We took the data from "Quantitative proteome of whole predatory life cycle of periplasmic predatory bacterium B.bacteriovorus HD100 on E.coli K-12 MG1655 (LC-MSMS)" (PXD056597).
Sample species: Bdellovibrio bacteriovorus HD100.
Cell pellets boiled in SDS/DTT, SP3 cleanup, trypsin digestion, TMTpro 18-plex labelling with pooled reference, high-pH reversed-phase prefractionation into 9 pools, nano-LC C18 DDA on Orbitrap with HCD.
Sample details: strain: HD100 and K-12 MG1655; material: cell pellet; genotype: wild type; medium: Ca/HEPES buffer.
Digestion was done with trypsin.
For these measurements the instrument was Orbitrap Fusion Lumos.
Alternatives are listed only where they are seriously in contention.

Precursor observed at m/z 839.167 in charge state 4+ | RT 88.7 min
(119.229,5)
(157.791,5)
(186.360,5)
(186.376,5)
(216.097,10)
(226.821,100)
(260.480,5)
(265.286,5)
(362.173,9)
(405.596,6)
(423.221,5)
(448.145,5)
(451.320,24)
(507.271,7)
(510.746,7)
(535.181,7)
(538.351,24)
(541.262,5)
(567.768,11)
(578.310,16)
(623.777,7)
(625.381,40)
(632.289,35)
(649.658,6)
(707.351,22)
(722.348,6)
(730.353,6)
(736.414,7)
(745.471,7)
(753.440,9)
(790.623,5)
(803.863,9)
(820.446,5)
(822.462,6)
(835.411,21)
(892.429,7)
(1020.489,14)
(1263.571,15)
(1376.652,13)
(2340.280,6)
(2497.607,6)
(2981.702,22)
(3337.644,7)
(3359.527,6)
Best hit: [TMTpro]-DSAEQGQNEITM[Oxidation]LISSM[Oxidation]NDISQSSK[TMTpro]
How sure: 0.99
Modifications: a TMTpro tag on the N-terminus, oxidation on M12, oxidation on M17 and a TMTpro tag on K25; Molecular formula: C124[13C]14H231N33[15N]4O54S2; Bonds covered: 12 of 24; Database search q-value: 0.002; Organism: Bdellovibrio bacteriovorus; Precursor neutral mass: 3352.639 Da; Residues whose order the peaks leave open: D1-S2, N8-E9, T11-S21
Ion assignments:
y1+ +K[TMTpro]	451.320
y2+ +S	538.351
y3+ +S	625.381
y4+ +Q	753.440
b2+ +[TMTpro]-DS	507.271
b3+ +A	578.310
b4+ +E	707.351
b5+ +Q	835.411
b6+ +G	892.429
b7+ +Q	1020.489
b9+ +NE	1263.571
b10+ +I	1376.652
y4-NH3+	736.414
y5-H2O+	822.462
SQ internal	216.097
ITM[Oxidation] internal	362.173